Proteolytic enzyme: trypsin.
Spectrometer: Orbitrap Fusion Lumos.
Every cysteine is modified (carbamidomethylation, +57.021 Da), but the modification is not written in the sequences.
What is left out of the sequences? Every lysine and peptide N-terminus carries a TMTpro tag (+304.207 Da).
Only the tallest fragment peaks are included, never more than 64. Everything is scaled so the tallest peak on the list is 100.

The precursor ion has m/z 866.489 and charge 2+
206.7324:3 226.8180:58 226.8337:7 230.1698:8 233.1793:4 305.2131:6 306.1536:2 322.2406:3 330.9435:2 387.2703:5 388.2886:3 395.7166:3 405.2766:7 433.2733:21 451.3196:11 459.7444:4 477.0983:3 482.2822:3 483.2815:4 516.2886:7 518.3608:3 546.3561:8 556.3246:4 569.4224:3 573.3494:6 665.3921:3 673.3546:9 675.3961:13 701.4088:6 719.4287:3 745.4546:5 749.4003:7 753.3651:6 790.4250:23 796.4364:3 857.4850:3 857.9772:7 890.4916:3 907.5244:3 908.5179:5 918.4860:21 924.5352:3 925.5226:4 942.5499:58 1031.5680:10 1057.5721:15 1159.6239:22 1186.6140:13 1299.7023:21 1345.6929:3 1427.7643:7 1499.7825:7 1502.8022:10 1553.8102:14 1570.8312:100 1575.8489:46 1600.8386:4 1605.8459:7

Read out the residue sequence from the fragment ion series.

The precursor, m/z 866.489 with charge state 2+, has neutral mass 1730.963 Da.

y series, read from the C-terminus, beginning at water plus a proton (19.018):
y? 387.2703: +368.2525 = unidentified residues
y? 573.3494: +186.0791 = W
y? 701.4088: +128.0594 = Q
y? 942.5499: +241.1411 = tentatively L/I + Q, order unknown
y? 1057.5721: +115.0222 = D
y? 1186.6140: +129.0419 = E
y? 1299.7023: +113.0883 = L/I
Going from the last y ion to the whole peptide (MH+): 432.27 = Q with the terminal +304.21

b ions: N-terminus first, starting mass one proton (1.007):
b1 433.2733: +432.2660 = Q with the terminal +304.21
b2 546.3561: +113.0828 = L/I
b3 675.3961: +129.0400 = E
b4 790.4250: +115.0289 = D
b5 918.4860: +128.0610 = Q
b6 1031.5680: +113.0820 = L/I
b7 1159.6239: +128.0559 = Q
b8 1345.6929: +186.0690 = W
Final b -> MH+ less water: 368.27 = unidentified residues

Together the steps give QLEDQLQW<gap 368.2525>, with each open stretch written as its mass. Any L could be I.

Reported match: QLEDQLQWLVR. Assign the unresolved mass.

368.2525 = LVR (calculated 368.254)
Total: 1730.964 Da calculated, 1730.963 Da from the precursor.

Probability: 99%
Fragment assignments:
- 305.2131: intact tag
- 387.2703: y3
- 405.2766: a1
- 433.2733: b1
- 518.3608: a2
- 546.3561: b2
- 556.3246: y4-NH3
- 573.3494: y4
- 675.3961: b3
- 701.4088: y5
- 790.4250: b4
- 857.4850: precursor-H2O^2+
- 857.9772: precursor-NH3^2+
- 890.4916: a5
- 918.4860: b5
- 925.5226: y7-NH3
- 942.5499: y7
- 1031.5680: b6
- 1057.5721: y8
- 1159.6239: b7
- 1186.6140: y9
- 1299.7023: y10
- 1345.6929: b8